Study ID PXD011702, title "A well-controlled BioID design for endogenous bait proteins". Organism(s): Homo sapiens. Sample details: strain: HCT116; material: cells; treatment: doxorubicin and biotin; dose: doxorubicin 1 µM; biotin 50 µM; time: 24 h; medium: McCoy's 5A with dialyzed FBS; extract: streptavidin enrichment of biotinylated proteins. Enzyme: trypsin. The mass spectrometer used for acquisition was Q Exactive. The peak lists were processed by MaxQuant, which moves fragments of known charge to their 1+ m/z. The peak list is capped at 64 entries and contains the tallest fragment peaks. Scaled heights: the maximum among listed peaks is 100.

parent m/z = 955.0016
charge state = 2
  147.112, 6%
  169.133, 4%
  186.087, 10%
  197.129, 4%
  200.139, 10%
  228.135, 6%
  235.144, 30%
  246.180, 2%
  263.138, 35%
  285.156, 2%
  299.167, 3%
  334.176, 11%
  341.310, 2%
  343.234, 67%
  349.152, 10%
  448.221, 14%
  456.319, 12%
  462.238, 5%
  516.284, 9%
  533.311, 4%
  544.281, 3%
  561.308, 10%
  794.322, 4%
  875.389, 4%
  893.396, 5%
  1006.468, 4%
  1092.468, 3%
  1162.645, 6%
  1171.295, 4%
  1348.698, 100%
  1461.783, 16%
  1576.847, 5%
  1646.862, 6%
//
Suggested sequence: VYANIGEDTYDIVIPVK, 0.99
Formula: C88H137N19O28; Error: +0.3 ppm; Explained intensity: 90%; Bond coverage: 9 of 16; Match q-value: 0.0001; Protein match: Transcriptional regulator Kaiso (ZBTB33, Q86T24); Position in protein: 433-449; Protein's organism: Homo sapiens
Explained peaks: y12 = 1348.698, y3 = 343.234, b2 = 263.138, a2 = 235.144, y13 = 1461.783, b4 = 448.221, y4 = 456.319, b3 = 334.176, b5 = 561.308, int. AN = 186.087, int. YAN = 349.152, int. NI-28 = 200.139, y1 = 147.112, y10 = 1162.645, int. NI = 228.135, y15 = 1646.862, int. YANI = 462.238, a5 = 533.311, int. PV = 197.129, int. PV-28 = 169.133, b5-17 = 544.281, int. NIG = 285.156, y2 = 246.180